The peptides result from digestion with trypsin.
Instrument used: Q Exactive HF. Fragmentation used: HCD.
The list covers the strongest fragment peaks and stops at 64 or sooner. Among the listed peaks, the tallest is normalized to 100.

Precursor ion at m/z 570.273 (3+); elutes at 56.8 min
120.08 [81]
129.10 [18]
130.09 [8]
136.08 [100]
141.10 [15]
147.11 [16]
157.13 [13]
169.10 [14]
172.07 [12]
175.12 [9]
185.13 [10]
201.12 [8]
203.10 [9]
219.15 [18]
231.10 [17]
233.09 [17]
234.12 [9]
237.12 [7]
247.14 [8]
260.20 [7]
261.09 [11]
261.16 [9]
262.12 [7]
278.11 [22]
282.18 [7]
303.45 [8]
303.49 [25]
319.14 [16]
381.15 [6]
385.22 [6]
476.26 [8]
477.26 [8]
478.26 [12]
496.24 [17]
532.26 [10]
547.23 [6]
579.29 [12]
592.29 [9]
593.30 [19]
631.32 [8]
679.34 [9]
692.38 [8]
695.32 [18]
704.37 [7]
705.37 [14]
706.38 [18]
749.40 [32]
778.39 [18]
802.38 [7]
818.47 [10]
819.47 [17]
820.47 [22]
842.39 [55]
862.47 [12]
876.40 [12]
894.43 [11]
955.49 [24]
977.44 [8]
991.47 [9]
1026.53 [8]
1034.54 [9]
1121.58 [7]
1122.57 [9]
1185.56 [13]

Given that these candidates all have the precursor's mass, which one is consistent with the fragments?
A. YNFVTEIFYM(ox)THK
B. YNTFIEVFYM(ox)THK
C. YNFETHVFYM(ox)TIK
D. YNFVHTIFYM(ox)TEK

The answer is YNFVTEIFYM(ox)THK, option A. The b and y ions that match come to 9 for A, 7 for B, 3 for C and 4 for D.

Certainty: 99%
Ions assigned:
Imm-F 120.08
y1-H2O 129.10
y1-NH3 130.09
Imm-Y 136.08
y1 147.11
b2-NH3 261.09
b2 278.11
y3 385.22
y4 532.26
y9²⁺ 593.30
y5-CH4SO 631.32
y5 695.32
y6-CH4SO 778.39
y6 842.39
y7 955.49
y9 1185.56